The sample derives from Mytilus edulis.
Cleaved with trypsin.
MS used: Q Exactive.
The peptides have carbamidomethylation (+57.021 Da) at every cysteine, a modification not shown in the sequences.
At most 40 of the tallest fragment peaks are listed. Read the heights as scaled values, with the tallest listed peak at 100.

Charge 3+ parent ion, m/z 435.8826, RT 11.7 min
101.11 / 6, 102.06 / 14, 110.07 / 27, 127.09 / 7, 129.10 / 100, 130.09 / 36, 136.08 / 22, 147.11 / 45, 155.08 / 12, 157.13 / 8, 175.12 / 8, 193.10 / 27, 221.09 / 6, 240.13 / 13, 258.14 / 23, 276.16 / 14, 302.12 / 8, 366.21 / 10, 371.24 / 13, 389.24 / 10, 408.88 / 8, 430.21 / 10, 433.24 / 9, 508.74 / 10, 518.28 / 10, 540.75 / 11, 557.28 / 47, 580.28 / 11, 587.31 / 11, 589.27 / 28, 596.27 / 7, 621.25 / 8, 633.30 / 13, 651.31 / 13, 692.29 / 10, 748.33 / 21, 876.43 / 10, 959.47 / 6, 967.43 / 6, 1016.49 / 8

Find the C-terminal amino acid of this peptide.
Lysine, i.e. K.

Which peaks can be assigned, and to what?
147.11: y1 +K
276.16: y2 +E
389.24: y3 +L
518.28: y4 +E
633.30: y5 +D
748.33: y6 +D
876.43: y7 +K
540.75: y9(2+) +GM(ox)
589.27: y10(2+) +P
430.21: b4
580.28: b10(2+)
129.10: y1-H2O
130.09: y1-NH3
258.14: y2-H2O
959.47: y8-CH4SO
1016.49: y9-CH4SO
508.74: y9-CH4SO(2+)
557.28: y10-CH4SO(2+)
366.21: b4-CH4SO
101.11: a1
302.12: PGM(ox) internal
102.06: imm(E)

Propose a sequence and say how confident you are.
KPGM(ox)KDDELEK - 99%

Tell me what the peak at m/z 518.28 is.
Identity of m/z 518.28: y4 - the last 4 residues (ELEK), charge 1+.

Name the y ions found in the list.
y1, y2, y3, y4, y5, y6, y7, y9 and y10.

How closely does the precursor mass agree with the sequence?
Taking 435.8833 as the calculated m/z, the error equals -1.7 ppm.

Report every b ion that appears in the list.
b4 and b10.